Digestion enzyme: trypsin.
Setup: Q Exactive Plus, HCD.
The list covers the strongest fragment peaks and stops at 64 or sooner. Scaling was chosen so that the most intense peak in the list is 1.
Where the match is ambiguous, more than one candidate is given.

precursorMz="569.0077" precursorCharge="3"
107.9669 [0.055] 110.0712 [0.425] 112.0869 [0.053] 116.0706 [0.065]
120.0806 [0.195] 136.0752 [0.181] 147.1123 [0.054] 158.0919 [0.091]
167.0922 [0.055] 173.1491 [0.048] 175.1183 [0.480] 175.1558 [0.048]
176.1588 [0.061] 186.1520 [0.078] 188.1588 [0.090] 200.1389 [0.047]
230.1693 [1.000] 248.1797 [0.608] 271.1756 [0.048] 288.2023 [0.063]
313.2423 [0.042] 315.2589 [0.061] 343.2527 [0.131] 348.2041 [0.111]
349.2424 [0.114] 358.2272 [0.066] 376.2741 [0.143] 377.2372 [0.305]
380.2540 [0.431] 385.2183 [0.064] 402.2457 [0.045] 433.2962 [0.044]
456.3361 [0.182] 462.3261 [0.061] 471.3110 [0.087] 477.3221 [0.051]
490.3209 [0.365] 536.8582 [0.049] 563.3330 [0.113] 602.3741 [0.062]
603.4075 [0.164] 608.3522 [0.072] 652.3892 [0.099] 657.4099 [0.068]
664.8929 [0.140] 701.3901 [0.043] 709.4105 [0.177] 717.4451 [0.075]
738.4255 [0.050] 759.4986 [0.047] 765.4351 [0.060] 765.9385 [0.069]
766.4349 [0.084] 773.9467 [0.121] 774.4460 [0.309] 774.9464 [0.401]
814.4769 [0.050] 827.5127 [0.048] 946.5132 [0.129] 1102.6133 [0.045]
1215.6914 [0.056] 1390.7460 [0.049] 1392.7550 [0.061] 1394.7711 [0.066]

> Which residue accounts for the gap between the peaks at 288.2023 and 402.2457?
The spacing comes out at 114.0434. That corresponds to asparagine (N), residue mass 114.0429.

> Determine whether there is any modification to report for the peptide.
Yes, list a TMT 6/10/11-plex tag on the N-terminus and a TMT 6/10/11-plex tag on K7.

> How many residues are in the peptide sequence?
The peptide is 10 residues long.

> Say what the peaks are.
| m/z | ion |
|---|---|
| 230.1693 | intact tag |
| 175.1183 | y1 |
| 380.2540 | y4^2 |
| 490.3209 | b2 |
| 377.2372 | b1 |
| 120.0806 | immonium F |
| 709.4105 | b8^2 |
| 603.4075 | b3 |
| 664.8929 | y9^2 |
| 946.5132 | b6 |
| 349.2424 | a1 |
| 563.3330 | parent-NH3^3 |
| 652.3892 | b7^2 |
| 158.0919 | y1-NH3 |
| 717.4451 | b4 |
| 608.3522 | y8^2 |
| 385.2183 | y3-NH3 |
| 288.2023 | y2 |
| 462.3261 | a2 |
| 1215.6914 | y8 |
| 112.0869 | immonium R-NH3 |
| 271.1756 | y2-NH3 |
| 759.4986 | y4 |
| 402.2457 | y3 |
| 1102.6133 | y7 |

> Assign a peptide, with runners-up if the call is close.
{"(tmt)-FLLNNDK(tmt)NIR": "99%"}

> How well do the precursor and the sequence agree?
From the calculated m/z, 569.0102, an error of -4.4 ppm follows.